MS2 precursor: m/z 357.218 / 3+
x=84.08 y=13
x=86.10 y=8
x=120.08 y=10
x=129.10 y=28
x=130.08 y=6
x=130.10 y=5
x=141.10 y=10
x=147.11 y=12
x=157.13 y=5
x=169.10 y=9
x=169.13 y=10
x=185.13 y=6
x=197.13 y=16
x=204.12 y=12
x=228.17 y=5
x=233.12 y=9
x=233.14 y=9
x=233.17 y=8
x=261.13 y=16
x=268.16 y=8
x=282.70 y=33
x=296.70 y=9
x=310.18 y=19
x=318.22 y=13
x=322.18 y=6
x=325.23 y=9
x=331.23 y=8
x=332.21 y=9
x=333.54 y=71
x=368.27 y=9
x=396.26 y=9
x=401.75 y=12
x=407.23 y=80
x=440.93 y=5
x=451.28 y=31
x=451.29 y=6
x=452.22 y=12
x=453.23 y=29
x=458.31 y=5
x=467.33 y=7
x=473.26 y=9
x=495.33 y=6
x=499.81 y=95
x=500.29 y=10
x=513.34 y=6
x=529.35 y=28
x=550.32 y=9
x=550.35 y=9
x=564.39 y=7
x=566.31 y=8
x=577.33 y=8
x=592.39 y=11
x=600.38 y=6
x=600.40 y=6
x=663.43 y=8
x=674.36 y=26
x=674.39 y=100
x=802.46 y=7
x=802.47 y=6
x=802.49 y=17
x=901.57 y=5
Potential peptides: {"APVKPGIPYK": "confident, 99%"}
Modified residues: none
Calculated monoisotopic mass: 1068.6332 Da
Share of listed intensity explained: 63%
Bonds covered: 8 of 9
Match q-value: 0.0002
Organism: Homo sapiens
Stretches of unproven order: G6-I7
Matched peaks: 84.08 -> immonium K-NH3 | 86.10 -> immonium L/I | 129.10 -> y1-H2O | 130.08 -> y1-NH3 | 141.10 -> a2 | 147.11 -> y1 | 169.10 -> b2 | 169.13 -> internal-PV-CO | 197.13 -> internal-PV | 204.12 -> y3++ | 261.13 -> internal-PY | 268.16 -> b3 | 310.18 -> y2 | 325.23 -> internal-PVK | 332.21 -> b7++ | 333.54 -> y9+++ | 368.27 -> a4 | 396.26 -> b4 | 401.75 -> y7++ | 407.23 -> y3 | 451.28 -> y8++ | 499.81 -> y9++ | 577.33 -> y5 | 663.43 -> b7 | 674.39 -> y6 | 802.47 -> y7 | 901.57 -> y8

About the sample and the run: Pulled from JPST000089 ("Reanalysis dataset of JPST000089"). Sample species: Homo sapiens. Peptides were identified with three search engines combined by a search-engine-independent score at 1% false discovery rate. Runs appear to be repeated analyses of one cell line without experimental groups. Digestion protease: trypsin. The experiment used TripleTOF 5600 as its mass spectrometer.